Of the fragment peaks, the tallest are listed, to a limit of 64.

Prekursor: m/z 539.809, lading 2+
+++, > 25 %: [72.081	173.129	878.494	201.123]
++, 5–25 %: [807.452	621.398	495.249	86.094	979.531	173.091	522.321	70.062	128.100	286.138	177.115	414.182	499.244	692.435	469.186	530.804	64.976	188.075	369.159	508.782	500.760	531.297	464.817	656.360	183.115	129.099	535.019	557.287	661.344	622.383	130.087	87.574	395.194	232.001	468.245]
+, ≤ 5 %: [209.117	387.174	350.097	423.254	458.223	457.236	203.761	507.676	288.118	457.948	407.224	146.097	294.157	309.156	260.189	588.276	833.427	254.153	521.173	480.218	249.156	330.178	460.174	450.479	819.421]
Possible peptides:
- VTADAVVYIK: near certain, 99%
PTMs: none
Molecular formula: C50H83N11O15
Calculated monoisotopic mass: 1077.6070 Da
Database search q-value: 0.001
Protein match: Phosphoesterase (hflC, I3R2N0)
Protein's organism: Haloferax mediterranei
Precursor neutral mass: 1077.603 Da
Termini: one end was not made by the enzyme
Residues whose order the peaks leave open: I9-K10
Interpreted peaks: 423.254 (y3 +YIK), 522.321 (y4 +V), 621.398 (y5 +V), 692.435 (y6 +A), 807.452 (y7 +D), 878.494 (y8 +A), 979.531 (y9 +T), 201.123 (b2 +VT), 458.223 (b5 +ADA), 557.287 (b6 +V), 656.360 (b7 +V), 819.421 (b8 +Y), 130.087 (y1-NH3), 183.115 (b2-H2O), 254.153 (b3-H2O), 173.129 (a2), 530.804 (precursor-H2O++), 531.297 (precursor-NH3++), 173.091 (int(TA)), 286.138 (int(DAV)), 288.118 (int(TAD)), 72.081 (imm V), 86.094 (imm L/I)

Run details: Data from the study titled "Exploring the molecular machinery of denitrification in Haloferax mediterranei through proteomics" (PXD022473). Sample origin: Haloferax mediterranei ATCC 33500. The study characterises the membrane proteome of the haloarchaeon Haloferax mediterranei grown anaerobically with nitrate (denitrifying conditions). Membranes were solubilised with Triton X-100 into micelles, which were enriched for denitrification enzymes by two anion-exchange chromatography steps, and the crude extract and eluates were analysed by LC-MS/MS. Conditions of this sample: strain: R-4 (ATCC 33500); material: membrane fraction (detergent micelles); genotype: wild type; treatment: anaerobic with 50 mM nitrate (denitrifying); time: 6 days anaerobic incubation; medium: 20% salt water with 0.5% yeast extract; extract: Triton X-100 solubilised membrane proteins; method: reversed-phase peptide LC, positive ESI QTOF, Auto MS/MS. Digestion: trypsin. Fragmentation by CID.